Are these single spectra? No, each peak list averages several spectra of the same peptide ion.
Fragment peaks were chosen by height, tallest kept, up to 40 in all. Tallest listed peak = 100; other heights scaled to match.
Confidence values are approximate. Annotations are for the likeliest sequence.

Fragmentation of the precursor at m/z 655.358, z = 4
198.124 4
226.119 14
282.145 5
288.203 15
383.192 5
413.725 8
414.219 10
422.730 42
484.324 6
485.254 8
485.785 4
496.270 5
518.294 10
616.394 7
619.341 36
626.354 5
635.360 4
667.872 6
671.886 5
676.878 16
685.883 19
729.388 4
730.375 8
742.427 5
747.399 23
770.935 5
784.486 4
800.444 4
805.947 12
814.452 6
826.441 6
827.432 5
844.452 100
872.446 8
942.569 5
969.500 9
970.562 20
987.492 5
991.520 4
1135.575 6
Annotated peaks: y2 288.203 | y4 518.294 | y5 619.341 | y6 747.399 | y7 844.452 | y7²⁺ 422.730 | y8 991.520 | y10 1135.575 | b5 616.394 | b7 784.486 | b8 970.562 | b8²⁺ 485.785 | b11²⁺ 635.360 | b12²⁺ 685.883 | b13²⁺ 742.427 | b14²⁺ 770.935 | b15²⁺ 814.452 | y6-H2O 729.388 | y6-NH3 730.375 | y7-H2O 826.441 | y7-NH3 827.432 | y7-H2O²⁺ 413.725 | y7-NH3²⁺ 414.219 | b11-H2O²⁺ 626.354 | b12-H2O²⁺ 676.878 | a8 942.569 | internal PQ-CO 198.124 | internal PQ 226.119
Call: ARFKLPAWPTTTIGSFPQTTEIR
Probability: 0.99
Lower-ranked matches: none close
Modified residues: none
Molecular formula: C121H188N32O33
Intensity explained: 84%
Bonds covered: 13 of 22
Order taken from the database: A1-L5, P6-A7, P9-T11, T20-E21, I22-R23

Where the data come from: Sample: Escherichia coli. The data were collected using HCD fragmentation.